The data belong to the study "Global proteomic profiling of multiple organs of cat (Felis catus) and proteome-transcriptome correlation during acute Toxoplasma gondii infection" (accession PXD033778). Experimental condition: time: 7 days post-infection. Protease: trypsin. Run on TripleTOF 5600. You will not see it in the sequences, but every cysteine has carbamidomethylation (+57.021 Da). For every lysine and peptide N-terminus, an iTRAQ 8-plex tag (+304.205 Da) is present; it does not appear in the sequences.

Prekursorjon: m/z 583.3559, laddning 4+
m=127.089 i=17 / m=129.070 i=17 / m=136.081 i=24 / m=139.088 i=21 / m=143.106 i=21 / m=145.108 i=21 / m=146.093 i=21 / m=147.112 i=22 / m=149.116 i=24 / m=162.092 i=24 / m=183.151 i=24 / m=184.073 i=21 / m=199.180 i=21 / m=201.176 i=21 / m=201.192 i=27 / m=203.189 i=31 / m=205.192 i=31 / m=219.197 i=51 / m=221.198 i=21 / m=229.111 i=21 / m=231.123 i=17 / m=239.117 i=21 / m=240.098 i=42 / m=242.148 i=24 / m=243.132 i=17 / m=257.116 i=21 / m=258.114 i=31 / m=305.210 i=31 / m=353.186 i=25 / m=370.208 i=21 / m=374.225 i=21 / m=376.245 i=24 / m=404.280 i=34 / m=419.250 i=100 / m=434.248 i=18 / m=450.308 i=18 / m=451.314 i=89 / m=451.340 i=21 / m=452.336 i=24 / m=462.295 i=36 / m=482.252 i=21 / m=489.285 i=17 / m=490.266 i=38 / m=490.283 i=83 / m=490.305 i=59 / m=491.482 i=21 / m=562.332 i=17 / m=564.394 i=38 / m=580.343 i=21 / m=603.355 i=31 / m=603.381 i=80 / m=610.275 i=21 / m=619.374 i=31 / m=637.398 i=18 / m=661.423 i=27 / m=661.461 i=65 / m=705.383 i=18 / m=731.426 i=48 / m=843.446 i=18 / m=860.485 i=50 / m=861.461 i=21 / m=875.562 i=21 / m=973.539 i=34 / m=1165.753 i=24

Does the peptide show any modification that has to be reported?
No, there is none to report.

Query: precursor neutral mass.
That works out to 2329.394 Da: (m/z − 1.00728) × 4.

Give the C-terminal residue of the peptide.
K, lysine.

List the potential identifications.
- NALQELQQIIITPIK	99%

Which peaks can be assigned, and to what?
* 305.21 = cleaved tag
* 419.25 = b1
* 451.31 = y1
* 462.30 = a2
* 490.28 = b2
* 564.39 = y2
* 603.38 = b3
* 661.46 = y3
* 731.43 = b4
* 843.45 = b5-NH3
* 860.49 = b5
* 875.56 = y5
* 973.54 = b6

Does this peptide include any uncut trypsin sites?
None present.

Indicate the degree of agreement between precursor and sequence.
The error is -10.7 ppm, given a calculated m/z of 583.3621.

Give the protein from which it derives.
SAM domain-containing protein (SAMD4B, A0ABI7X3N3), residues 378 to 392.

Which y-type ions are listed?
y1, y2, y3 and y5.